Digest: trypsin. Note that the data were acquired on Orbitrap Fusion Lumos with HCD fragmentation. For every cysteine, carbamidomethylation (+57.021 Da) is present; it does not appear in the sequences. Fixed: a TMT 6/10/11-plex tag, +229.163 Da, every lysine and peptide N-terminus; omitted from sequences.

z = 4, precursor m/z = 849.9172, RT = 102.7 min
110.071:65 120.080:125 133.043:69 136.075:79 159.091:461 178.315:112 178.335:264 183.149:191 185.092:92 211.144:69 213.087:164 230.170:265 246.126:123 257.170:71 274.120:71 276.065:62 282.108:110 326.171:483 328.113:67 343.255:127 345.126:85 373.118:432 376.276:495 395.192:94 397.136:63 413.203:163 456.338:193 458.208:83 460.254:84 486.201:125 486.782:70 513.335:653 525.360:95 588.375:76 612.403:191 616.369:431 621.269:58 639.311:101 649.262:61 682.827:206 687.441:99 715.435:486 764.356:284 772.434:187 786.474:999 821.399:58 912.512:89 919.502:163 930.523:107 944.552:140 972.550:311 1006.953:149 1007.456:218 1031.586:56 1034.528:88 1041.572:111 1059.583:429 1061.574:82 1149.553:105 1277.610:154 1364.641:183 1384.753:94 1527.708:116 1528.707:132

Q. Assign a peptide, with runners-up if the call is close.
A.
- LLCVAWSPLDPDCIYSGADDFCVHK | high

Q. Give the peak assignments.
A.
110.07 → immonium H
120.08 → immonium F
133.04 → immonium C(cam)
136.08 → immonium Y
159.09 → immonium W
183.15 → int PL-CO
185.09 → int SP
211.14 → int PL
213.09 → int DP
230.17 → cleaved tag
246.13 → int LC-CO
257.17 → y2²⁺
274.12 → int LC
276.07 → int DC
326.17 → int PLD
328.11 → int DPD
343.26 → b1
373.12 → int PDC
376.28 → y1
413.20 → int SPLD
456.34 → b2
460.25 → y5²⁺
486.20 → int PDCI
513.34 → y2
588.38 → a3
612.40 → y3
616.37 → b3
639.31 → y9²⁺
649.26 → int PDCIY
682.83 → y10²⁺
687.44 → a4
715.44 → b4
764.36 → y11²⁺
772.43 → y4
786.47 → b5
919.50 → y5
944.55 → a6
972.55 → b6
1006.95 → y15²⁺
1007.46 → y15²⁺+i
1031.59 → a7
1034.53 → y6
1041.57 → b7-H2O
1059.58 → b7
1149.55 → y7
1277.61 → y9
1364.64 → y10
1384.75 → b10
1527.71 → y11
1528.71 → y11+i

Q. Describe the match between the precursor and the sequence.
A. The theoretical value, m/z 849.9171, yields a relative error of +0.1 ppm.

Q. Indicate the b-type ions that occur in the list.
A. b1, b2, b3, b4, b5, b6, b7 and b10.